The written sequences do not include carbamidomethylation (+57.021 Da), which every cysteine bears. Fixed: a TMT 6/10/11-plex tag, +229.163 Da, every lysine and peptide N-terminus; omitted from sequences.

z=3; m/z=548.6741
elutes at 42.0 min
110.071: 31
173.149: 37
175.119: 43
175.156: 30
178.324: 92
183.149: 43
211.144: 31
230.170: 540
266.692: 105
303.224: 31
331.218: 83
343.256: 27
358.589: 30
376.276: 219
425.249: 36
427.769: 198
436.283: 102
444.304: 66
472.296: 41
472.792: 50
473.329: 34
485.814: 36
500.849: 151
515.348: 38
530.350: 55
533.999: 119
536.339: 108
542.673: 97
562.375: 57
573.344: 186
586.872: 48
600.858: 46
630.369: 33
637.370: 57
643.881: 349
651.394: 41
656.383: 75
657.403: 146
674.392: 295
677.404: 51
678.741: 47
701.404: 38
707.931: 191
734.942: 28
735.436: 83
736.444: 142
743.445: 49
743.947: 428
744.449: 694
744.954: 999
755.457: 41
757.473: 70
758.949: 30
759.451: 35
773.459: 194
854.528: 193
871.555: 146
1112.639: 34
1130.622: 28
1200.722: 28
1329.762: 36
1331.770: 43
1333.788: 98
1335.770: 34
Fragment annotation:
| m/z | ion |
|---|---|
| 230.170 | intact tag |
| 266.692 | y2^2 |
| 303.224 | a1 |
| 331.218 | b1 |
| 376.276 | y1 |
| 427.769 | y5-NH3^2 |
| 436.283 | y5^2 |
| 444.304 | b2 |
| 485.814 | y6^2 |
| 515.348 | y2-NH3 |
| 536.339 | y7^2 |
| 542.673 | p-H2O^3 |
| 573.344 | b3 |
| 600.858 | y8^2 |
| 656.383 | b4-H2O |
| 657.403 | y9^2 |
| 674.392 | b4 |
| 755.457 | b5-H2O |
| 757.473 | y4-NH3 |
| 773.459 | b5 |
| 854.528 | y5-NH3 |
| 871.555 | y5 |
| 1112.639 | b8 |
| 1200.722 | y8 |
Leading candidate: TLETVPLERK
Match confidence: 99%
Modifications: only the fixed ones | Monoisotopic mass: 1643.0024 Da | Error: -1.1 ppm | Share of listed intensity explained: 41% | Bond coverage: 7 of 9 | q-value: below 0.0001 | Taxon: Homo sapiens

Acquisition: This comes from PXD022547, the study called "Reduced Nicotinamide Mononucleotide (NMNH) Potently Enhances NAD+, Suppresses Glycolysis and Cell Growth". The sample derives from Homo sapiens. The proteins underwent trypsin digestion. How were the spectra acquired? On Orbitrap Fusion Lumos, using HCD.